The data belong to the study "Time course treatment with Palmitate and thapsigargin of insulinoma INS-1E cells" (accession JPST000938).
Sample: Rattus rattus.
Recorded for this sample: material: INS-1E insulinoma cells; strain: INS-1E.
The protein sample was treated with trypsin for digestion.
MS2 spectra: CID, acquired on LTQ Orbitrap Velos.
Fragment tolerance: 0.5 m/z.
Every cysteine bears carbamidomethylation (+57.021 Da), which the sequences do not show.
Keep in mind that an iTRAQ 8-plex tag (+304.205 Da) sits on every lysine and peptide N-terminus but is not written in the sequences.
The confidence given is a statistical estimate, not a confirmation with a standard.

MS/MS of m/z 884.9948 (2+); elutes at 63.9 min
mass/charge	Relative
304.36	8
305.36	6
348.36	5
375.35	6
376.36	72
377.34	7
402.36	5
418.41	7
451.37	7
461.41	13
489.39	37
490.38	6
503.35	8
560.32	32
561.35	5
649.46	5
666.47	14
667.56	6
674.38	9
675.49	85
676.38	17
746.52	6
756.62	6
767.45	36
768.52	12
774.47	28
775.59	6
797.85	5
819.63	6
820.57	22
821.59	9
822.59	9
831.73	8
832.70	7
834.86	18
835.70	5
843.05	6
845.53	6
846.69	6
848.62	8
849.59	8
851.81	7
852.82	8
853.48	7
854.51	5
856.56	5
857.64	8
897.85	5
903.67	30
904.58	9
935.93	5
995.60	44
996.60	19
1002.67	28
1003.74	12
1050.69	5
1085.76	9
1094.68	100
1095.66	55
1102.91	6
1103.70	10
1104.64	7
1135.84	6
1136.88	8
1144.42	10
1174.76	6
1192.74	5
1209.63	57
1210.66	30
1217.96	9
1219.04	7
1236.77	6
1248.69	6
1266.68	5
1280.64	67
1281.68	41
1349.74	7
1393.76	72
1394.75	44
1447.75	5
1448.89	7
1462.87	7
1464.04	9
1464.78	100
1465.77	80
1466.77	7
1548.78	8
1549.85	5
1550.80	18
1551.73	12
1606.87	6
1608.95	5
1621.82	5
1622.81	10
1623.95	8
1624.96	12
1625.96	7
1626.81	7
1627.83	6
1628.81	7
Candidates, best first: {"ALADVEVTYTVQR": "90%"}
Mods: only the fixed ones
Molecular formula: C71[13C]7H129N20[15N]O25
Monoisotopic mass: 1767.9674 Da
Bond coverage: 10 of 12
Source protein: Thimet oligopeptidase (Thop1, P24155)
Location: 67-79
Neutral mass: 1767.975 Da
Interpreted peaks: 402.36 (y3); 503.35 (y4); 666.47 (y5); 767.45 (y6); 995.60 (y8); 1094.68 (y9); 1209.63 (y10); 1280.64 (y11); 1393.76 (y12); 376.36 (b1); 489.39 (b2); 560.32 (b3); 675.49 (b4); 774.47 (b5); 903.67 (b6); 1002.67 (b7); 1103.70 (b8); 1266.68 (b9); 649.46 (y5-NH3); 848.62 (y7-H2O); 1192.74 (y10-NH3); 756.62 (b5-H2O); 1085.76 (b8-H2O); 1248.69 (b9-H2O); 1349.74 (b10-H2O); 1448.89 (b11-H2O); 348.36 (a1); 461.41 (a2); 746.52 (a5); 377.34 (b1 isotope); 490.38 (b2 isotope); 561.35 (b3 isotope); 667.56 (y5 isotope); 676.38 (b4 isotope); 768.52 (y6 isotope); 775.59 (b5 isotope); 904.58 (b6 isotope); 996.60 (y8 isotope); 1003.74 (b7 isotope); 1095.66 (y9 isotope); 1104.64 (b8 isotope); 1210.66 (y10 isotope); 1281.68 (y11 isotope); 1394.75 (y12 isotope)